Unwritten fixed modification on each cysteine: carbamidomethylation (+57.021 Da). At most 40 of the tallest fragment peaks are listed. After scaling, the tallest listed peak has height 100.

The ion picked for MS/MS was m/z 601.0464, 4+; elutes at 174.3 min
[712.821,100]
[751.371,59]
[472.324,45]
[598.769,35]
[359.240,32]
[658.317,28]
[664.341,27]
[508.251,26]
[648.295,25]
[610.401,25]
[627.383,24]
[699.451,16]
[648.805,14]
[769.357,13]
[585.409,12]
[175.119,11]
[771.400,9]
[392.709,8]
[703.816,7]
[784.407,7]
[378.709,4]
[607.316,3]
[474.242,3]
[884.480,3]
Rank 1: HTTQRQEADEVEILSGVFEGR
Posterior probability: 0.90
Alternative assignments: -
Molecular formula: C101H161N31O37; Calculated monoisotopic mass: 2400.1670 Da; Explained intensity: 57%; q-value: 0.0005; Protein: Chorismate synthase (aroC, Q88LU7); Residues: 55-75; Taxon: Pseudomonas putida; Precursor neutral mass: 2400.156 Da; Order taken from the database: H1-E10, F18-G20
Interpreted peaks: 175.119 y(1); 508.251 y(4); 598.769 b(10)²⁺; 607.316 y(5); 648.295 b(11)²⁺; 664.341 y(6); 703.816 b(12)-H2O²⁺; 712.821 b(12)²⁺; 751.371 y(7); 769.357 b(13)²⁺

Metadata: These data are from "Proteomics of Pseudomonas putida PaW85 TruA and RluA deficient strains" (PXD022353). The origin of the sample is Pseudomonas putida KT2440. Conditions of this sample: strain: PaW85 (KT2440 isogenic); material: whole cells; genotype: wild type; medium: M9 glucose + casamino acids; time: mid-log phase. Digested with trypsin. Acquired on LTQ Orbitrap XL.